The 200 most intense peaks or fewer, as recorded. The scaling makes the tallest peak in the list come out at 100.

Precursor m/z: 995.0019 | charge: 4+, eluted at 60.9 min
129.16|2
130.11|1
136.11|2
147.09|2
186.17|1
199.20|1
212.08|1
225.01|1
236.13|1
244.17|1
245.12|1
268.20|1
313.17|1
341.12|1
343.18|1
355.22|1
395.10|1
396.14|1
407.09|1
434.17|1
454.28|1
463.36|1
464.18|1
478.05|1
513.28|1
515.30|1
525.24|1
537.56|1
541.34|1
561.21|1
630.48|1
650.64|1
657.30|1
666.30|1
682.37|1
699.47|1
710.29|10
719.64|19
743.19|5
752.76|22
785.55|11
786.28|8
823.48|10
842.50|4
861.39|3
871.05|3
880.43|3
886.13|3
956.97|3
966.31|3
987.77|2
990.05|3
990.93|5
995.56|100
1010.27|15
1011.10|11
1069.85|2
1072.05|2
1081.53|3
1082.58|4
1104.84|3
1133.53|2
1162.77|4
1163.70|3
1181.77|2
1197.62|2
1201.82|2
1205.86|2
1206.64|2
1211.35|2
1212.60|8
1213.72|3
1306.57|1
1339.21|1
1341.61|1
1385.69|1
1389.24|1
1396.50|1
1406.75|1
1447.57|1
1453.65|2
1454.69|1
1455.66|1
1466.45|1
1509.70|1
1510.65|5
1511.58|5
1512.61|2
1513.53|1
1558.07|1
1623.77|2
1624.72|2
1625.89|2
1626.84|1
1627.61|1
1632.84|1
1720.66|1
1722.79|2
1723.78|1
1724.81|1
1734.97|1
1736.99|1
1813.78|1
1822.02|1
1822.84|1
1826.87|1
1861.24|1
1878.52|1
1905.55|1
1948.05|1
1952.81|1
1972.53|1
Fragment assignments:
  136.11 immonium Y
  630.48 b11++
  666.30 y6
  719.64 b19+++
  752.76 b20+++
  785.55 b21+++
  823.48 b22+++
  842.50 b23+++
  861.39 b24+++
  871.05 b16++
  880.43 y8
  987.77 b8
  990.93 p-H2O++++
  1010.27 b18++
  1082.58 y10
  1104.84 b31+++
  1205.86 b34+++
  1211.35 y11
  1396.50 y13
  1453.65 y14
  1454.69 y14 iso1
  1510.65 y15
  1511.58 y15 iso1
  1623.77 y16
  1624.72 y16 iso1
  1722.79 y17
  1723.78 y17 iso1
  1822.02 y18
Candidate peptides:
- TFRTERPVNSAAISPIYDHVVLGGGQEAMDVTTTSTR (0.98)
Modifications: none | Mass error: +0.9 ppm | Bond coverage: 15 of 36

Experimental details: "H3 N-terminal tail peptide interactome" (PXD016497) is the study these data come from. This sample is of Xenopus laevis origin. Experimental condition: material: egg extract; extract: biotinylated H3.3 N-terminal tail peptide pull-down, streptavidin beads. Proteins were proteolysed with trypsin. Instrument used: Orbitrap Fusion. Fragmentation used: HCD. Expect fragment mass errors of up to 0.5 m/z.